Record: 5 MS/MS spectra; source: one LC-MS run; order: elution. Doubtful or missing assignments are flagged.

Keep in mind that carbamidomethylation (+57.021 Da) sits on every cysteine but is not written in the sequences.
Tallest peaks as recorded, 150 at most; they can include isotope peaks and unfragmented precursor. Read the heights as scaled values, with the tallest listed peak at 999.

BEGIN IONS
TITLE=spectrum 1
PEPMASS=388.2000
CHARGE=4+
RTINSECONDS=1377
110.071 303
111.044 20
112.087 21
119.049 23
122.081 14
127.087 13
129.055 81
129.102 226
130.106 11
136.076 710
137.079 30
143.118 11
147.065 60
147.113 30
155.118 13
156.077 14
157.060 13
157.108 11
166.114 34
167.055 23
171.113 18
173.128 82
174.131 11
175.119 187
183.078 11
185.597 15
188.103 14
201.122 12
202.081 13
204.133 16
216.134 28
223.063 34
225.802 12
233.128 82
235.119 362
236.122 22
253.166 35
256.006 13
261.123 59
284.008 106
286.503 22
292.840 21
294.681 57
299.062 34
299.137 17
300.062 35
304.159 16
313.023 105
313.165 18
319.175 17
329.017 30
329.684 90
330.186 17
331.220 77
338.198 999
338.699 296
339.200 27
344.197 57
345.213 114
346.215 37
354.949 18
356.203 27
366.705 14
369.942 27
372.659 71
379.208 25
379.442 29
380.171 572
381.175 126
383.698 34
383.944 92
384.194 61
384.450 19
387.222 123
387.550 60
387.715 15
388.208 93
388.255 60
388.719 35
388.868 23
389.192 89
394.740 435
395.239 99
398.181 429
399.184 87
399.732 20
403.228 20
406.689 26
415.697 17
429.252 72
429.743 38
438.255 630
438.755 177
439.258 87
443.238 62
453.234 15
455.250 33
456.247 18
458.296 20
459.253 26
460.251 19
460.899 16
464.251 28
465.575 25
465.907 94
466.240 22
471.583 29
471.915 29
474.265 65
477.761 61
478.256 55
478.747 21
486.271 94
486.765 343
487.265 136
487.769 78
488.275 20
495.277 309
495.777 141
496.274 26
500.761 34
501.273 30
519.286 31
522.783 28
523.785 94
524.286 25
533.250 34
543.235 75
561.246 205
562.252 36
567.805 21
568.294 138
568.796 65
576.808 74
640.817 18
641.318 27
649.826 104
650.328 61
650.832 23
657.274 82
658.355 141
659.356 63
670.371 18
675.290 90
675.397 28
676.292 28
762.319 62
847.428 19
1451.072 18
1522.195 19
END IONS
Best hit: HPYYNSISKERR
Confidence: very strong
Marked peaks:
- H immonium, 110.071
- R-17 immonium, 112.087
- Y immonium, 136.076
- Y immonium M+1, 137.079
- y1-18, 157.108
- y2^2+, 166.114
- SI-28 internal, 173.128
- SI-28 internal M+1, 174.131
- y1, 175.119
- SI internal, 201.122
- NS internal, 202.081
- SK internal, 216.134
- y5^3+, 225.802
- PY-28 internal, 233.128
- b2, 235.119
- b2 M+1, 236.122
- PY internal, 261.123
- y4^2+, 294.681
- y5-17^2+, 329.684
- y5-17^2+ M+1, 330.186
- y2, 331.220
- y5^2+, 338.198
- y5^2+ M+1, 338.699
- y5^2+ M+2, 339.200
- b6-18^2+, 372.659
- b3-18, 380.171
- b3-18 M+1, 381.175
- prec-18^4+, 383.698
- prec-17^4+, 383.944
- prec-17^4+ M+1, 384.194
- y6^2+, 394.740
- y6^2+ M+1, 395.239
- b3, 398.181
- b3 M+1, 399.184
- y7-18^2+, 429.252
- y7-17^2+, 429.743
- y7^2+, 438.255
- y7^2+ M+1, 438.755
- y7^2+ M+2, 439.258
- y3-17, 443.238
- y11^3+, 471.583
- y11^3+ M+1, 471.915
- y8-18^2+, 486.271
- y8-17^2+, 486.765
- y8-17^2+ M+1, 487.265
- y8-17^2+ M+2, 487.769
- y8-17^2+ M+3, 488.275
- y8^2+, 495.277
- y8^2+ M+1, 495.777
- y8^2+ M+2, 496.274
- a4, 533.250
- b4-18, 543.235
- b4, 561.246
- b4 M+1, 562.252
- y9-18^2+, 567.805
- y9-17^2+, 568.294
- y9-17^2+ M+1, 568.796
- y9^2+, 576.808
- y10-17^2+, 649.826
- y10-17^2+ M+1, 650.328
- y10-17^2+ M+2, 650.832
- b5-18, 657.274
- b5, 675.290
- b5 M+1, 676.292
- b6, 762.319

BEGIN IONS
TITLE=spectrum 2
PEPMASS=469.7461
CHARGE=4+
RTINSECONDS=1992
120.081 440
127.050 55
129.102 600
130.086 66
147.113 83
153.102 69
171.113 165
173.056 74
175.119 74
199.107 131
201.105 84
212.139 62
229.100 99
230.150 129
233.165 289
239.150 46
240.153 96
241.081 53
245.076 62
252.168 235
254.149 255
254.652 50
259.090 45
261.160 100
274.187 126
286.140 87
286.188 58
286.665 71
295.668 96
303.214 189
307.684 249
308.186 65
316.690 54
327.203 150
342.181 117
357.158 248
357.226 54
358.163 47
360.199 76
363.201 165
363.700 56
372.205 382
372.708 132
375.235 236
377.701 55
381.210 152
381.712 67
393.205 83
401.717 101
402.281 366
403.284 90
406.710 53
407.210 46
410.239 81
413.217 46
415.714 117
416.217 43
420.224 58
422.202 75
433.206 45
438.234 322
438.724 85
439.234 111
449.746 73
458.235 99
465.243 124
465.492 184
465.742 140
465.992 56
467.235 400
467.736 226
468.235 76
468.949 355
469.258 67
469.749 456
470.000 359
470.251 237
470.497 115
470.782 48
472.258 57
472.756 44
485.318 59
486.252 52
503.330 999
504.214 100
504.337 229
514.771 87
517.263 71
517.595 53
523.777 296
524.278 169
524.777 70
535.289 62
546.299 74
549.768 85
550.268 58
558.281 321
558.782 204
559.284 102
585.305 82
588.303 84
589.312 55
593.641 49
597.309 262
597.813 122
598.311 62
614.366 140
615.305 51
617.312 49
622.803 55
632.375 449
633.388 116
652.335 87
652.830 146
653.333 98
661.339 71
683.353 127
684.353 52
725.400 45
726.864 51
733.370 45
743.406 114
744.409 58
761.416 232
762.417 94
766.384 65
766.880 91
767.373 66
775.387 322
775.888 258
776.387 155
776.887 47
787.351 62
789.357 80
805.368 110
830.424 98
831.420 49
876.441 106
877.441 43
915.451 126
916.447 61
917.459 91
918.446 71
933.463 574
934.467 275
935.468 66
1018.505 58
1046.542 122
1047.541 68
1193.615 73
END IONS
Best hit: PTKPMQFLGDEETVRK
Confidence: very strong
Marked peaks:
- F immonium, 120.081
- y1-18, 129.102
- y1-17, 130.086
- y1, 147.113
- a2, 171.113
- GD internal, 173.056
- b2, 199.107
- PM-28 internal, 201.105
- TK-18 internal, 212.139
- PM internal, 229.100
- TK internal, 230.150
- FL-28 internal, 233.165
- EE-18 internal, 241.081
- DE internal, 245.076
- y4^2+, 252.168
- EE internal, 259.090
- FL internal, 261.160
- LGD internal, 286.140
- y2-17, 286.188
- y2, 303.214
- y5-18^2+, 307.684
- y5-18^2+ M+1, 308.186
- y5^2+, 316.690
- b3, 327.203
- b6^2+, 342.181
- PMQ internal, 357.158
- TVR internal, 357.226
- PMQ internal M+1, 358.163
- y6-18^2+, 372.205
- y6-18^2+ M+1, 372.708
- y6^2+, 381.210
- y6^2+ M+1, 381.712
- y3, 402.281
- y3 M+1, 403.284
- b7-18^2+, 406.710
- b7-18^2+ M+1, 407.210
- b7^2+, 415.714
- b7^2+ M+1, 416.217
- y14^4+, 420.224
- FLGD internal, 433.206
- y7^2+, 438.724
- y8-18^2+, 458.235
- prec-18^4+, 465.243
- prec-17^4+, 465.492
- prec-17^4+ M+1, 465.742
- prec-17^4+ M+2, 465.992
- y8^2+, 467.235
- y8^2+ M+1, 467.736
- y8^2+ M+2, 468.235
- prec^4+, 469.749
- prec^4+ M+1, 470.000
- prec^4+ M+2, 470.251
- prec^4+ M+3, 470.497
- b8^2+, 472.258
- b8^2+ M+1, 472.756
- y4-18, 485.318
- y4, 503.330
- y4 M+1, 504.337
- y9-18^2+, 514.771
- y13^3+, 517.263
- y13^3+ M+1, 517.595
- y9^2+, 523.777
- y9^2+ M+1, 524.278
- y9^2+ M+2, 524.777
- b10-17^2+, 549.768
- b10-17^2+ M+1, 550.268
- b10^2+, 558.281
- b10^2+ M+1, 558.782
- b10^2+ M+2, 559.284
- y10-18^2+, 588.303
- y15^3+, 593.641
- y10^2+, 597.309
- y10^2+ M+1, 597.813
- y10^2+ M+2, 598.311
- y5-18, 614.366
- PMQFL internal, 617.312
- b11^2+, 622.803
- y5, 632.375
- y11-18^2+, 652.335
- y11-17^2+, 652.830
- y11-17^2+ M+1, 653.333
- y11^2+, 661.339
- b6, 683.353
- b6 M+1, 684.353
- y12^2+, 726.864
- y6-18, 743.406
- y6-18 M+1, 744.409
- y6, 761.416
- y6 M+1, 762.417
- y13-18^2+, 766.384
- y13-17^2+, 766.880
- y13^2+, 775.387
- y13^2+ M+1, 775.888
- y13^2+ M+2, 776.387
- y13^2+ M+3, 776.887
- b7, 830.424
- b7 M+1, 831.420
- y7, 876.441
- y7 M+1, 877.441
- y8-18, 915.451
- y8-18 M+1, 916.447
- y8, 933.463
- y8 M+1, 934.467
- y8 M+2, 935.468
- y9, 1046.542
- y9 M+1, 1047.541
- y10, 1193.615

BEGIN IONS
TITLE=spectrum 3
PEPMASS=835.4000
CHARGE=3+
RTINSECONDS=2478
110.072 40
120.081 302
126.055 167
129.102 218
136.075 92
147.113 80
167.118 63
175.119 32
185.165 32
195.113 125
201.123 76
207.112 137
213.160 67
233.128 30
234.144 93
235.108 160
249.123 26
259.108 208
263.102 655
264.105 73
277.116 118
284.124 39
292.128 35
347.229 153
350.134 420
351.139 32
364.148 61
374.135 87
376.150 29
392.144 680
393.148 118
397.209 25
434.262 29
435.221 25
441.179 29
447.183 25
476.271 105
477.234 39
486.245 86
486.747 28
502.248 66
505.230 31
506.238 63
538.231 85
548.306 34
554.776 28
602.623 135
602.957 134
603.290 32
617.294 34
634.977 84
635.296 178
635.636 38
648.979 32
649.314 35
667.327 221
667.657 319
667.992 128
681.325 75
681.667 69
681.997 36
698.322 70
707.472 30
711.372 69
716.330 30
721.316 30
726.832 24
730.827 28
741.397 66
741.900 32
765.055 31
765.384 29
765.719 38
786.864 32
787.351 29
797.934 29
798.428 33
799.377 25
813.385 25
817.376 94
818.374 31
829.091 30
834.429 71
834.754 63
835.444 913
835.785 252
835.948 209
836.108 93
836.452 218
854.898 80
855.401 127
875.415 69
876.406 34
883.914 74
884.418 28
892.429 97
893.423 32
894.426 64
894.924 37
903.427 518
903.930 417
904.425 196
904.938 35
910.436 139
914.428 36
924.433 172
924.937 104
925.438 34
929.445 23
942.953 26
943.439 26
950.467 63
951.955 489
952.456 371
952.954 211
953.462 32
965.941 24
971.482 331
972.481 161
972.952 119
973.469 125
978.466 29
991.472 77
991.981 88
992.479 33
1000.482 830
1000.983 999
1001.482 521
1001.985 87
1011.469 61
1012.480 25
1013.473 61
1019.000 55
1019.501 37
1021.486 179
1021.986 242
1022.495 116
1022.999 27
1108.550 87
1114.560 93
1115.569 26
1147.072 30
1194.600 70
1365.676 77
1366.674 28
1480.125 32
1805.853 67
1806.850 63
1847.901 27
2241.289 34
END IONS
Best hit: [Acetyl]-SFDIPPPPMDEKHPYYNSISK
Confidence: very strong
Marked peaks:
- H immonium, 110.072
- F immonium, 120.081
- y1-18, 129.102
- Y immonium, 136.075
- y1, 147.113
- PP-28 internal, 167.118
- PP internal, 195.113
- SI internal, 201.123
- y2, 234.144
- FD-28 internal, 235.108
- a2, 249.123
- b2-18, 259.108
- FD internal, 263.102
- FD internal M+1, 264.105
- b2, 277.116
- y3, 347.229
- a3, 364.148
- b3-18, 374.135
- b3, 392.144
- b3 M+1, 393.148
- y4, 434.262
- YYN internal, 441.179
- y8-18^2+, 477.234
- y8^2+, 486.245
- y8^2+ M+1, 486.747
- b4, 505.230
- PYYN internal, 538.231
- y5, 548.306
- y9^2+, 554.776
- b6-18, 681.325
- PPMDEK internal, 698.322
- y6, 711.372
- y14^2+, 854.898
- y14^2+ M+1, 855.401
- b8-18, 875.415
- y15-18^2+, 894.426
- y15-18^2+ M+1, 894.924
- y15^2+, 903.427
- y15^2+ M+1, 903.930
- y15^2+ M+2, 904.425
- y16-18^2+, 942.953
- y16-17^2+, 943.439
- y16^2+, 951.955
- y16^2+ M+1, 952.456
- y16^2+ M+2, 952.954
- y16^2+ M+3, 953.462
- y8, 971.482
- y8 M+1, 972.481
- y17-18^2+, 991.472
- y17-18^2+ M+1, 991.981
- y17-18^2+ M+2, 992.479
- y17^2+, 1000.482
- y17^2+ M+1, 1000.983
- y17^2+ M+2, 1001.482
- y17^2+ M+3, 1001.985
- y9, 1108.550
- y11, 1365.676
- y11 M+1, 1366.674
- y15, 1805.853
- y15 M+1, 1806.850

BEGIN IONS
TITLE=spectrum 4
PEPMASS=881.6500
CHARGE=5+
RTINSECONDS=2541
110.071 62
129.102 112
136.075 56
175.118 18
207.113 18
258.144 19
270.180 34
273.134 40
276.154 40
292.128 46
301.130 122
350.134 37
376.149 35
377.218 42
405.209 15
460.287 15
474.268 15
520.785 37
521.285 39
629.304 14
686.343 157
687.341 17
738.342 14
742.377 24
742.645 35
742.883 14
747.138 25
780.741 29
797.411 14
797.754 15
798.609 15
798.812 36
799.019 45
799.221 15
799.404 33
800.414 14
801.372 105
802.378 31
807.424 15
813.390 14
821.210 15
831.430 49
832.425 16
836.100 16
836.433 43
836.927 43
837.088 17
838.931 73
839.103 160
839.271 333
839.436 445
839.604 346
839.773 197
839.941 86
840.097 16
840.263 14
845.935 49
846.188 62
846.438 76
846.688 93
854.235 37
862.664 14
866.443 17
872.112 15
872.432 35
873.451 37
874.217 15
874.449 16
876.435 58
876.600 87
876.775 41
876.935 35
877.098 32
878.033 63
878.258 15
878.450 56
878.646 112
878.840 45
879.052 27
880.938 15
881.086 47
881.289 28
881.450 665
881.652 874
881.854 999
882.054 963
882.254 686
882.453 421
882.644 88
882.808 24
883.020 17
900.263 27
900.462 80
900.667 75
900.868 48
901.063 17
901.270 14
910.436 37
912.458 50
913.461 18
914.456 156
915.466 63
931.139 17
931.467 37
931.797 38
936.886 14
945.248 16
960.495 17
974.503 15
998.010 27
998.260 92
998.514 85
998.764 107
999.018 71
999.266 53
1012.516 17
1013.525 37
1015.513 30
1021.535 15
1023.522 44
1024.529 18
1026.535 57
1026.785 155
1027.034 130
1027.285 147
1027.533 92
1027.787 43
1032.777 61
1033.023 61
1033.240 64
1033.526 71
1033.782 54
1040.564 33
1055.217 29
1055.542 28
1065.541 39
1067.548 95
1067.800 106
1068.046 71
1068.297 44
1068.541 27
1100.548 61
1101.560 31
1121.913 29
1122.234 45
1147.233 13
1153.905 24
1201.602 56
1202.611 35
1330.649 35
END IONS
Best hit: HYGGLTGLN[Deamidated]KAETAAKHGEEQVKIWRRSFDIPPPPMDEK
Confidence: very weak
Other possibilities: HYGGLTGLNKAETAAKHGEEQVKIWRRSFDIPPPPMDEK selected as M+1 (very weak); HYGGLTGLNKAETAAKHGEEQ[Deamidated]VKIWRRSFDIPPPPMDEK (very weak)
Marked peaks, taking the likeliest candidate:
- H immonium, 110.071
- y1-18, 129.102
- Y immonium, 136.075
- y2-18, 258.144
- a2, 273.134
- y2, 276.154
- b2, 301.130
- b6, 629.304
- b8, 799.404
- b8 M+1, 800.414
- b16^2+, 807.424
- y7, 813.390
- y38^5+, 854.235
- y21^3+, 866.443
- prec-18^5+, 878.033
- prec-17^5+, 878.258
- prec^5+, 881.652
- prec^5+ M+1, 881.854
- prec^5+ M+2, 882.054
- prec^5+ M+3, 882.254
- y8, 910.436
- y23^3+, 931.139
- y23^3+ M+1, 931.467
- y23^3+ M+2, 931.797
- y9, 1023.522
- y9 M+1, 1024.529
- b28^3+, 1040.564

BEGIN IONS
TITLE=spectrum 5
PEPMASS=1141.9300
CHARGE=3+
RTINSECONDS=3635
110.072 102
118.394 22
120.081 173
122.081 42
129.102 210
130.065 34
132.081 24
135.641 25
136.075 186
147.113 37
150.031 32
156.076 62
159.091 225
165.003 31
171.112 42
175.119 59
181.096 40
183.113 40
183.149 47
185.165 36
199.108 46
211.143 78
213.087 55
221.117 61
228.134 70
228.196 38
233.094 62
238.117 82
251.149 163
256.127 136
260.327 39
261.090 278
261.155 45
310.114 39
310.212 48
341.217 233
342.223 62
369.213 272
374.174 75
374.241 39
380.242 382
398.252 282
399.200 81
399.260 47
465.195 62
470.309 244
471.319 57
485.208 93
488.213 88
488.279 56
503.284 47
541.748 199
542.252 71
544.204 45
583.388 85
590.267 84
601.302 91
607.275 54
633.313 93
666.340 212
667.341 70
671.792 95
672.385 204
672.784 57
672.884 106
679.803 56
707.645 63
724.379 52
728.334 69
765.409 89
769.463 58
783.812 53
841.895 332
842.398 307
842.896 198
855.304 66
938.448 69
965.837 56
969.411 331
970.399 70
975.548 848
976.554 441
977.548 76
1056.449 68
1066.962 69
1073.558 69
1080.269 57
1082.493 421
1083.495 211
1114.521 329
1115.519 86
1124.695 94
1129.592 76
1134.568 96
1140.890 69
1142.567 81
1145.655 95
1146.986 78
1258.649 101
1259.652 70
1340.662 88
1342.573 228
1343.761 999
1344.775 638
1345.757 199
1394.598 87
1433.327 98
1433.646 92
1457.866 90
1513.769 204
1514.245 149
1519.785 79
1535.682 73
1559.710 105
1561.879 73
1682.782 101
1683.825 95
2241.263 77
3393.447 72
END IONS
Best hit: GIVKHLEGMSDQAIMELN[Deamidated]LPTGIPIVYELNK
Confidence: weak
Other possibilities: GIVKHLEGMSDQ[Deamidated]AIMELNLPTGIPIVYELNK (very weak)
These differ only in where the modification sits.
Marked peaks, taking the likeliest candidate:
- H immonium, 110.072
- y1-18, 129.102
- Y immonium, 136.075
- y1, 147.113
- b2, 171.112
- PTG-18 internal, 238.117
- PTG internal, 256.127
- y2, 261.155
- PIV internal, 310.212
- LPTG internal, 369.213
- IME internal, 374.174
- y3, 374.241
- y8^2+, 488.279
- y4, 503.284
- y5, 666.340
- y5 M+1, 667.341
- y12^2+, 672.385
- y12^2+ M+1, 672.884
- y6, 765.409
- y8, 975.548
- y8 M+1, 976.554
- y8 M+2, 977.548
- y10, 1145.655
- y12, 1343.761
- y12 M+1, 1344.775
- y27^2+, 1513.769

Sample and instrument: Biological source: Homo sapiens. Proteins were subjected to digestion with trypsin. Ion dissociation was performed by HCD.